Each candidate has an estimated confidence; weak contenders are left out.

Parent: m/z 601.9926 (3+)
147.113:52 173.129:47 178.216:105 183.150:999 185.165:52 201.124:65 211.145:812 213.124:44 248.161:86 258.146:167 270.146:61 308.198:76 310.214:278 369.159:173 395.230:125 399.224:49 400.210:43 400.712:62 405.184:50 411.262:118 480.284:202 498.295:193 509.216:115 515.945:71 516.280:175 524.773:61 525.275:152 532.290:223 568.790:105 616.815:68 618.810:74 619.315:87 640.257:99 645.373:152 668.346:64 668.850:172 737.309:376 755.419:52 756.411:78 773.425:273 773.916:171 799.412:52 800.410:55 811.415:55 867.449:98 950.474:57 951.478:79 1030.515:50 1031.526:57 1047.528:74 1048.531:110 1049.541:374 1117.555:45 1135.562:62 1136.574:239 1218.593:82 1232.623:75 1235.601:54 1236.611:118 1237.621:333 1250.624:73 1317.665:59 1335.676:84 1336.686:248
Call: SGIPIVTSP(ox)YQIHFTK - more likely than not
Peak identities: 1049.541: y8, 1237.621: y10, 310.214: PIV internal, 773.425: y6, 1336.686: y11, 1136.574: y9, 532.290: y4, 498.295: PIVTS internal, 516.280: y13^3+, 668.850: y11^2+, 773.916: y13^2+, 258.146: b3, 525.275: y8^2+, 645.373: y5, 395.230: y3, 411.262: PIVT internal, 568.790: y9^2+, 619.315: y10^2+, 248.161: y2, 756.411: y6-NH3, 147.113: y1

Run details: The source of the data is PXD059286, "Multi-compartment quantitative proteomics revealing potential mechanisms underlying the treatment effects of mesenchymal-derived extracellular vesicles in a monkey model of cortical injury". The sample analysed here came from Macaca mulatta. Sample conditions: material: depleted plasma; health: cortical injury of primary motor cortex; time: 14 days after injury (before second infusion). Enzymatic digestion was performed using trypsin. The spectra come from Orbitrap Fusion Lumos, and fragmentation was by HCD.